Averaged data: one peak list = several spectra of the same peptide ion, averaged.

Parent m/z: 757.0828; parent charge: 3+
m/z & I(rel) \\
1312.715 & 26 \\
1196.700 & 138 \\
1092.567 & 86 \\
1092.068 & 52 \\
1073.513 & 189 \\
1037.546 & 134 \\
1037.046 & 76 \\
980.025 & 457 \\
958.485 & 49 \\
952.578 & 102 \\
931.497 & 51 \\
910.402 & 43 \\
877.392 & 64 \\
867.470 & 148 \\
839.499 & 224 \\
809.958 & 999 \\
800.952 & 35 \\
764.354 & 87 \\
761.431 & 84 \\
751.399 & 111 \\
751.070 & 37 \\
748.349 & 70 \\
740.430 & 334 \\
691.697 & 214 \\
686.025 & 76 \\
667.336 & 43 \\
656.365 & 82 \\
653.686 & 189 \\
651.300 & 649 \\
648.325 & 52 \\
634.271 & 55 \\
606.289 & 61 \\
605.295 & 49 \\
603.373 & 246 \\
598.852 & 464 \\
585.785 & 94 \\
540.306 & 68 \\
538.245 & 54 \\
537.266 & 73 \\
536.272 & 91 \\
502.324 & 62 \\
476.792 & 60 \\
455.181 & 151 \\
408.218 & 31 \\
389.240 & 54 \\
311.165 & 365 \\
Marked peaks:
- 502.324: y4+
- 603.373: y5+ +T
- 740.430: y6+ +H
- 839.499: y7+ +V
- 952.578: y8+ +L
- 476.792: y8++
- 1196.700: y10+ +PF
- 598.852: y10++
- 656.365: y11++ +D
- 761.431: y13++ +PL
- 809.958: y14++ +P
- 867.470: y15++ +D
- 931.497: y16++ +Q
- 980.025: y17++ +P
- 653.686: y17+++
- 1037.046: y18++ +N
- 691.697: y18+++
- 311.165: b3+ +PVN
- 408.218: b4+ +P
- 536.272: b5+ +Q
- 651.300: b6+ +D
- 748.349: b7+ +P
- 958.485: b9+ +PL
- 1073.513: b10+ +D
- 800.952: y14-H2O++
- 634.271: b6-NH3+
- 751.070: parent-H2O+++
- 751.399: parent-NH3+++
- 455.181: NPQD internal
- 648.325: PQDPPL internal
- 667.336: PPLDPF internal
- 1037.546: y18++ isotope
Peptide matches:
- PVNPQDPPLDPFLVHTLTIR | high
Monoisotopic mass: 2268.2267 Da; Cleavages seen: 13 of 19; Order not fixed by the main ion series: P1-V2, P8-L9, P11-F12, L17-R20

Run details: The specimen is from Zea mays. Fragmentation used: CID.